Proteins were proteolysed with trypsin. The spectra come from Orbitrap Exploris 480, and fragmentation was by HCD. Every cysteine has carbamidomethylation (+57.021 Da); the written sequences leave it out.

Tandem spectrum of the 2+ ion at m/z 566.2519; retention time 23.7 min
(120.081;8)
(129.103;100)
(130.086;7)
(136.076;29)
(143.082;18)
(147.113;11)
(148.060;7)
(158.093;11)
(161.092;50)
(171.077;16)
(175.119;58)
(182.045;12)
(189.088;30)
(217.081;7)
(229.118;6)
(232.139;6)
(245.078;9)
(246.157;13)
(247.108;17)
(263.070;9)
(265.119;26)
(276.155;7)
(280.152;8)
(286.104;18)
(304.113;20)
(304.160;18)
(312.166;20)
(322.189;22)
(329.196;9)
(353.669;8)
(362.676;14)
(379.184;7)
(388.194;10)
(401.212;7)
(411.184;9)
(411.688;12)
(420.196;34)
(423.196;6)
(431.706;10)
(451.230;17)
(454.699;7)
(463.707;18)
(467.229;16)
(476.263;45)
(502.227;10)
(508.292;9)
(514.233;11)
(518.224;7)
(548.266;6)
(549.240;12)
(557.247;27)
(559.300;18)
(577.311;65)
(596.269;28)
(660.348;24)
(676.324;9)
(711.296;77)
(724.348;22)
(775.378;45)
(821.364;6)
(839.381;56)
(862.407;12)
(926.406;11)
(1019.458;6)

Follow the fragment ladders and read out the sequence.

From precursor m/z 566.2519 and charge 2+, the neutral mass comes to 1130.489 Da.

y series, C-terminal end first, starting from the mass of water plus a proton (19.018):
y1 175.119: +156.101 = R
y2 304.160: +129.041 = E
y3 467.229: +163.069 = Y
y4 596.269: +129.040 = E
y5 711.296: +115.027 = D
y6 839.381: +128.085 = K
Step from the final y ion to the whole peptide (MH+): 292.12 = a gap that could be E + Y

These singly charged ions give only part of the sequence: {292.12}KDEYER.

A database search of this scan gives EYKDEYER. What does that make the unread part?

292.12 Da is EY, whose residues add up to 292.106.
Calculated mass 1130.488 Da; observed 1130.489 Da.

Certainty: very high, 99%
What each peak is:
ion	m/z
imm(Y)	136.076
y1-NH3+	158.093
y1+	175.119
a2+	265.119
y2+	304.160
y6-NH3++	411.688
y6++	420.196
y3+	467.229
b4-H2O+	518.224
p-H2O++	557.247
y4+	596.269
y5+	711.296
y6-H2O+	821.364
y6+	839.381